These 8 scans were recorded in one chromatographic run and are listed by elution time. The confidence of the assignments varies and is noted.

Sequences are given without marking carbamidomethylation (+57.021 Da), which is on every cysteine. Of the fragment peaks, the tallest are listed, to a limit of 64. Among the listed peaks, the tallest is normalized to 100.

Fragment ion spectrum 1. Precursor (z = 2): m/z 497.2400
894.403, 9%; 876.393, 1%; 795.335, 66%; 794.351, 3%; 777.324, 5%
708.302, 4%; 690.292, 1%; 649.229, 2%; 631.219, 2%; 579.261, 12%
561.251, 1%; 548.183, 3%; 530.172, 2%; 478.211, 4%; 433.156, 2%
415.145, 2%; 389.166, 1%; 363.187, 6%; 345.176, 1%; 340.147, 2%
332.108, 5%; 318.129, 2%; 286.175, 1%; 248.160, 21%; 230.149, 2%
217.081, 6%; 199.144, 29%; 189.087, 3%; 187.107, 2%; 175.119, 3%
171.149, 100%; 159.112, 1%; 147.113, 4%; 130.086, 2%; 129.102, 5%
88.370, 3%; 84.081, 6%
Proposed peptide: VVSETN(deam)DTK
ID confidence: very strong, 99%
Elemental formula: C40H68N10O19
Calculated mass: 992.4662 Da
Protein match: Keratin, type I cytoskeletal 18 (KRT18, P05783)
Taxon: Homo sapiens
Fragment ions:
imm(K-17): 84.081
y1-18: 129.102
y1-17: 130.086
y1: 147.113
VS-28 internal: 159.112
a2: 171.149
VS internal: 187.107
SE-28 internal: 189.087
b2: 199.144
SE internal: 217.081
y2-18: 230.149
y2: 248.160
b3: 286.175
SET internal: 318.129
TN(deam)D internal: 332.108
y3-18: 345.176
y3: 363.187
y7-18^2: 389.166
SETN(deam) internal: 433.156
y4: 478.211
y5-18: 561.251
y5: 579.261
y6-18: 690.292
y6: 708.302
y7-18: 777.324
y7: 795.335
y8-18: 876.393
y8: 894.403

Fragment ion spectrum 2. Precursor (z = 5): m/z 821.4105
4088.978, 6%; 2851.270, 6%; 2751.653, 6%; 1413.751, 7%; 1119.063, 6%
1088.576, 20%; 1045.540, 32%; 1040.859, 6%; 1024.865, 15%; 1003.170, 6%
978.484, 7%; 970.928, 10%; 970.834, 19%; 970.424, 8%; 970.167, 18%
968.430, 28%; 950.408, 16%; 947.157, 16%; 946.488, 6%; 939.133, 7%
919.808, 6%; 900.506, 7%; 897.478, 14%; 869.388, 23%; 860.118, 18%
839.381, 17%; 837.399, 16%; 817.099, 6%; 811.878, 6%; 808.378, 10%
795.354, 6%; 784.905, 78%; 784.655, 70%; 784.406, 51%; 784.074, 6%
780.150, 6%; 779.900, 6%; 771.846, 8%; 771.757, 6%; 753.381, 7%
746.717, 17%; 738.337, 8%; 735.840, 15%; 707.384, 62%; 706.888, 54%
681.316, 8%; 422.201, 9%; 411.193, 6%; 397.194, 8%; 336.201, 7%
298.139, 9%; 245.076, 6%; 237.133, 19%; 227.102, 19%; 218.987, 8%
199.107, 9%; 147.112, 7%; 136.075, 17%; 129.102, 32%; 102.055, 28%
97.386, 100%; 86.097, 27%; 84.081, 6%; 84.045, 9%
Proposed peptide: VHVSEEGTEPEAM(ox)LQ(deam)VLGPKPALPAGTEDTAKEDAANRK
ID confidence: very weak, 30%
Lower-ranked matches: VHVSEEGTEPEAM(ox)LQVLGPKPALPAGTEDTAKEDAAN(deam)RK [very weak, 5%]
Too few site-determining ions to place the modification firmly.
Fragment ions for the first candidate:
imm(E-18): 84.045
imm(K-17): 84.081
imm(L/I): 86.097
imm(E): 102.055
y1-18: 129.102
y1: 147.112
b2: 237.133
b3: 336.201
b8-18^2: 411.193
b6: 681.316
b7: 738.337
y23^3: 784.074
y24^3: 817.099
y16^2: 837.399
b8: 839.381
y25^3: 860.118
b9-18: 950.408
b9: 968.430
y22^2: 1119.063

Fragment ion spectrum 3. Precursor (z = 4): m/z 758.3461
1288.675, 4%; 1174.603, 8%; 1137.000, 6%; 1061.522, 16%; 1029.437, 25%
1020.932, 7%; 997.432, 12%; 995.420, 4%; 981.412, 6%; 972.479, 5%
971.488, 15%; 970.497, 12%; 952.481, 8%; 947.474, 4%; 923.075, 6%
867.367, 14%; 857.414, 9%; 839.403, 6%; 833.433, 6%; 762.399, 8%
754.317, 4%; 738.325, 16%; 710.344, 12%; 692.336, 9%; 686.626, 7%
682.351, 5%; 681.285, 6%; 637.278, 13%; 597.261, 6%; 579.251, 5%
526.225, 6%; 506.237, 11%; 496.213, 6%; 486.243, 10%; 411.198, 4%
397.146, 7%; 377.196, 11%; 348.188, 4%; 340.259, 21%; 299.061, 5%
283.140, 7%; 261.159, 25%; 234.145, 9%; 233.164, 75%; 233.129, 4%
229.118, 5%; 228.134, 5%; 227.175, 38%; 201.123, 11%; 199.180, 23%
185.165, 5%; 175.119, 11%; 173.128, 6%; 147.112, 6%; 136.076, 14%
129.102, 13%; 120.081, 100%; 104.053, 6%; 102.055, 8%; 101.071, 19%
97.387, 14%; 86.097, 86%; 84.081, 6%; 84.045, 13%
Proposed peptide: GSCFHRIIP(ox)GFMCQGGDFTRPNGTGDK selected as M+2
ID confidence: weak, 40%
Lower-ranked matches: GSCFHRIIPGFM(ox)CQGGDFTRPNGTGDK selected as M+2 [very weak, 10%]
Too few site-determining ions to place the modification firmly.
Fragment ions for the first candidate:
imm(Q-17): 84.045
imm(K-17): 84.081
imm(L/I): 86.097
imm(Q): 101.071
imm(M): 104.053
imm(F): 120.081
y1-18: 129.102
y1: 147.112
b8^2: 486.243
y19^3: 686.626
b12^2: 710.344
b25^3: 923.075
b8: 971.488
y19-17^2: 1020.932
y19^2: 1029.437

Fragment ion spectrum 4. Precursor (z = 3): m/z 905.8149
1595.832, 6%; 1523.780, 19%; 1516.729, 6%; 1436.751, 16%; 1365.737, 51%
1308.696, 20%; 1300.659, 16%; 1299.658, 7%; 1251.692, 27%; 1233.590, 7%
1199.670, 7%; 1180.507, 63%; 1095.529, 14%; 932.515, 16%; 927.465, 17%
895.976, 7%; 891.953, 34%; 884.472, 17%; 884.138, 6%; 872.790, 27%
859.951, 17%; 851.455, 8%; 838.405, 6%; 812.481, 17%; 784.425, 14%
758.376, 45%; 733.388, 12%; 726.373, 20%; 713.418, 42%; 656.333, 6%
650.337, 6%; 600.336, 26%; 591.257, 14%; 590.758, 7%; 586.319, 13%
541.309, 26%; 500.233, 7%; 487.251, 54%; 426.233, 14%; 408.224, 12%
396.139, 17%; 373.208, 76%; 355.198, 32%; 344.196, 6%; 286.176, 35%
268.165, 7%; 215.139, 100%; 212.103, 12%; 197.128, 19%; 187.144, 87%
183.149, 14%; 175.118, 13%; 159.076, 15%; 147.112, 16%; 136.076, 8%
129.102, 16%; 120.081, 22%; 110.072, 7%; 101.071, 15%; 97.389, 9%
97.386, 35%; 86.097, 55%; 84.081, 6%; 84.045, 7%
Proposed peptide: VPFLEFKAPGIPSGM(ox)ETLKDTPAPR selected as M+1
ID confidence: moderate, 80%
Lower-ranked matches: VPFLEFKAPGIP(ox)SGMETLKDTPAPR selected as M+1 [very weak, 10%]
Too few site-determining ions to place the modification firmly.
Protein match: Sulfotransferase 1A1 (SULT1A1, P50225)
Taxon: Homo sapiens
Fragment ions for the first candidate:
imm(E-18): 84.045
imm(K-17): 84.081
imm(L/I): 86.097
imm(F): 120.081
y1: 175.118
b2: 197.128
PGI internal: 268.165
b3: 344.196
GIPS internal: 355.198
PFLE internal: 487.251
y5: 541.309
b5: 586.319
b11^2: 600.336
y6: 656.333
y14-64^2: 726.373
b6: 733.388
y14^2: 758.376
y7: 784.425
y17-64^2: 859.951
precursor-64^3: 884.138
precursor-64^3 M+1: 884.472
y17^2: 891.953
y18^2: 927.465
b8: 932.515
b11: 1199.670
y24-17^2: 1299.658
b13-18: 1365.737

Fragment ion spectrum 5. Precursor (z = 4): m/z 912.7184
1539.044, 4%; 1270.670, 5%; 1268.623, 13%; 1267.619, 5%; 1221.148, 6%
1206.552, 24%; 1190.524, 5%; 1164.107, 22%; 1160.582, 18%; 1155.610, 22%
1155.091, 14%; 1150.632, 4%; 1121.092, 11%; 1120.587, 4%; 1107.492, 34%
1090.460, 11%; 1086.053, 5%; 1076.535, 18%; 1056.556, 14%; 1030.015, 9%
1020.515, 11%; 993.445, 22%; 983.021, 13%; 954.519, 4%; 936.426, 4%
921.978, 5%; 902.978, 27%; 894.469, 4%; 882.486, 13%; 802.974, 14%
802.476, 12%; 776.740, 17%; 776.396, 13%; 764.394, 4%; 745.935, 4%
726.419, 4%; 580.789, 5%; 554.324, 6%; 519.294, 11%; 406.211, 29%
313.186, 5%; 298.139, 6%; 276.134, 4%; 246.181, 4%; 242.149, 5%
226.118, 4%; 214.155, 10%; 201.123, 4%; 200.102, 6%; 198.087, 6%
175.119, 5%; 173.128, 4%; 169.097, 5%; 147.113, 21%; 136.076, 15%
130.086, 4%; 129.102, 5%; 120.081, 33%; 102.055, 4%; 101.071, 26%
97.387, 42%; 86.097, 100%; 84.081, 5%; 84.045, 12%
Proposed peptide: VGIPKETPALTINRLCGSGFQSIVNGCQEICVK selected as M+2
ID confidence: moderate, 65%
Lower-ranked matches: VGIPKETPALTINRLCGSGFQ(deam)SIVNGCQEICVK selected as M+1 [very weak, 30%]
The 1 Da shift has two readings: isotope or deamidation.
Protein match: 3-ketoacyl-CoA thiolase, mitochondrial (ACAA2, P42765)
Taxon: Homo sapiens
Fragment ions for the first candidate:
imm(E-18): 84.045
imm(K-17): 84.081
imm(L/I): 86.097
imm(Q): 101.071
imm(E): 102.055
imm(F): 120.081
a2: 129.102
y1-17: 130.086
y1: 147.113
PA internal: 169.097
SI-28 internal: 173.128
SI internal: 201.123
y2: 246.181
FQ internal: 276.134
y3: 406.211
y4: 519.294
b11^2: 554.324
b14^2: 745.935
y6: 776.396
b15^2: 802.476
b15^2 M+1: 802.974
b16^2: 882.486
y7: 936.426
b18^2: 954.519
b19^2: 983.021
y8: 993.445
b20^2: 1056.556
y9-17: 1090.460
y9: 1107.492
b21^2: 1120.587
b21^2 M+1: 1121.092
b22-18^2: 1155.091
b22-17^2: 1155.610
b22^2: 1164.107
y10: 1206.552

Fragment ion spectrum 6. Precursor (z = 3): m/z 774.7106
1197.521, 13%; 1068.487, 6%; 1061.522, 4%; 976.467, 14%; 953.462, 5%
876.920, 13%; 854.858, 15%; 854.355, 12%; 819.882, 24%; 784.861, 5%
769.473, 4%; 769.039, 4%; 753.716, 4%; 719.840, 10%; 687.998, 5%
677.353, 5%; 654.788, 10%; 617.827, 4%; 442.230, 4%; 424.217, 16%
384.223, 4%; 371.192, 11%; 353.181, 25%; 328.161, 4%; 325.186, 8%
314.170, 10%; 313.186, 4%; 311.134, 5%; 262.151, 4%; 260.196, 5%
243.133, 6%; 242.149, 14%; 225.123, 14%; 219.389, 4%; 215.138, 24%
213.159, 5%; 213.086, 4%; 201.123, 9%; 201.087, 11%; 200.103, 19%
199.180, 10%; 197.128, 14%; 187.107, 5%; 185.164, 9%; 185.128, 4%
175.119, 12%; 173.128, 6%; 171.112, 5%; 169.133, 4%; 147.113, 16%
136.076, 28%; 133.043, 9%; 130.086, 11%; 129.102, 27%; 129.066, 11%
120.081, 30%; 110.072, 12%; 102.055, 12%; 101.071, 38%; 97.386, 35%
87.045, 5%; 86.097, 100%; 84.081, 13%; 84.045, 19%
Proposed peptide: ELQAQ(deam)IAELQEDFESEKASR
ID confidence: weak, 50%
Lower-ranked matches: ELQAQIAELQ(deam)EDFESEKASR [very weak, 15%]; ELQAQIAELQEDFESEKASR selected as M+1 [very weak, 10%]
Fragment ions for the first candidate:
imm(E-18): 84.045
imm(K-17): 84.081
imm(L/I): 86.097
imm(Q): 101.071
a1: 102.055
imm(F): 120.081
y1: 175.119
IA internal: 185.128
QA internal: 200.103
AQ(deam) internal: 201.087
a2: 215.138
b2-18: 225.123
LQ internal: 242.149
b2: 243.133
y2: 262.151
LQA internal: 313.186
AQ(deam)I internal: 314.170
b3-18: 353.181
b3: 371.192
b4-18: 424.217
b4: 442.230
y11-17^2: 654.788
y6: 677.353
y12^2: 719.840
precursor-17^3: 769.039
y14^2: 819.882
y8: 953.462
y17^2: 976.467
y9: 1068.487
y10: 1197.521

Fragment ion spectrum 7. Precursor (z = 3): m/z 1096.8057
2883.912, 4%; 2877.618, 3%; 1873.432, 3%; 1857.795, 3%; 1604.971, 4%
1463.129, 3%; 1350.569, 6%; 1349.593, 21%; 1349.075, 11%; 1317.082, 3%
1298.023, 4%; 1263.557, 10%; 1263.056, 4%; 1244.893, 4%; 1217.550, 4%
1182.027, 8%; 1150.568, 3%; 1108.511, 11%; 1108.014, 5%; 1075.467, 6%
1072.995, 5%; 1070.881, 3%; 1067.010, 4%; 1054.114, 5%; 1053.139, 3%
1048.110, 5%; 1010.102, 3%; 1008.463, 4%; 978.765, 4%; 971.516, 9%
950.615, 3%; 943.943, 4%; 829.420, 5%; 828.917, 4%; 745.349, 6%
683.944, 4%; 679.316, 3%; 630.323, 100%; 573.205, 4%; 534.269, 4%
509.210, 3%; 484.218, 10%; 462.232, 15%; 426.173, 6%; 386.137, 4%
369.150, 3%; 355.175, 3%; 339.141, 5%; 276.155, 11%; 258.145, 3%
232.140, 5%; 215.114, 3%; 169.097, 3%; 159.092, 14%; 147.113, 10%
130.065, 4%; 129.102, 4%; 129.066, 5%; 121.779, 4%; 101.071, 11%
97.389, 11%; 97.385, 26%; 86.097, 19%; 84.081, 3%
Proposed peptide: FAGGGGGGEYM(ox)EQEEDWDRDLLLDPAWEK selected as M+2
ID confidence: moderate, 75%
Lower-ranked matches: FAGGGGGGEYM(ox)EQ(deam)EEDWDRDLLLDPAWEK selected as M+1 [very weak, 15%]
The 1 Da shift has two readings: isotope or deamidation.
Protein match: Alpha-actinin-3 (ACTN3, Q08043)
Taxon: Homo sapiens
Fragment ions for the first candidate:
imm(K-17): 84.081
imm(L/I): 86.097
imm(Q): 101.071
AG internal: 129.066
y1-18: 129.102
y1: 147.113
imm(W): 159.092
PA internal: 169.097
y2-18: 258.145
y2: 276.155
PAW internal: 355.175
y3: 462.232
PAWE internal: 484.218
y5: 630.323
y6: 745.349
y13^2: 828.917
y13^2 M+1: 829.420
y8: 971.516
y19^2: 1217.550

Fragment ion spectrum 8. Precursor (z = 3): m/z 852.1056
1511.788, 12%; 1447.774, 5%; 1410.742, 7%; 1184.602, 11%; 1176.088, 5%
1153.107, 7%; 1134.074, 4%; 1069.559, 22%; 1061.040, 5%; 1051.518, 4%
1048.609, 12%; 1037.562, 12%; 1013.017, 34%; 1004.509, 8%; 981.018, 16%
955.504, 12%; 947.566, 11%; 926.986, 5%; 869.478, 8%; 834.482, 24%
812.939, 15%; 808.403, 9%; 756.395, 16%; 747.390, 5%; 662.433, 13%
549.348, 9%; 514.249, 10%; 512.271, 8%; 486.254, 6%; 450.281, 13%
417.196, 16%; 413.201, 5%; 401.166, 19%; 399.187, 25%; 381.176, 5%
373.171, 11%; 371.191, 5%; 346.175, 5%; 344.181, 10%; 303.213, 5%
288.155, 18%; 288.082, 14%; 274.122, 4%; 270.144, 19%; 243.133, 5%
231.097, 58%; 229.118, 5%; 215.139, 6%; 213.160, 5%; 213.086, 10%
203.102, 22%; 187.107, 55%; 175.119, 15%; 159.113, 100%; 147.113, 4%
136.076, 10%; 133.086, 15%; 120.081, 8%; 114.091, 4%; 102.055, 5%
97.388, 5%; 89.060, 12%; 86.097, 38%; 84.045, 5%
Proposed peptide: SVTELN(deam)GDIITNTM(ox)TLGDIVFKR
ID confidence: very strong, 99%
Elemental formula: C110H184N28O39S
Calculated mass: 2553.2996 Da
Fragment ions:
imm(E-18): 84.045
imm(L/I): 86.097
imm(E): 102.055
imm(F): 120.081
a2: 159.113
y1: 175.119
b2: 187.107
TE-28 internal: 203.102
TE-18 internal: 213.086
IV internal: 213.160
IT internal: 215.139
LN(deam) internal: 229.118
TE internal: 231.097
EL internal: 243.133
b3-18: 270.144
N(deam)GD internal: 288.082
b3: 288.155
y2: 303.213
TEL internal: 344.181
b4-18: 399.187
LN(deam)GD internal: 401.166
b4: 417.196
y3: 450.281
b5-18: 512.271
y4: 549.348
y5: 662.433
y13-18^2: 747.390
y13^2: 756.395
y14^2: 812.939
y7: 834.482
y15^2: 869.478
y16^2: 926.986
y8: 947.566
y17^2: 955.504
y18-64^2: 981.018
y18-17^2: 1004.509
y18^2: 1013.017
y19-64^2: 1037.562
y9: 1048.609
y19-17^2: 1061.040
y19^2: 1069.559
y20^2: 1134.074
y21-17^2: 1176.088
y21^2: 1184.602
y12: 1410.742
y13: 1511.788

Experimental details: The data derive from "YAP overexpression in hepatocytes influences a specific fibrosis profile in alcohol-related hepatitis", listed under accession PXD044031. Sample organism: Homo sapiens. Protease: trypsin. Fragment spectra were generated by HCD and measured on Q Exactive Plus.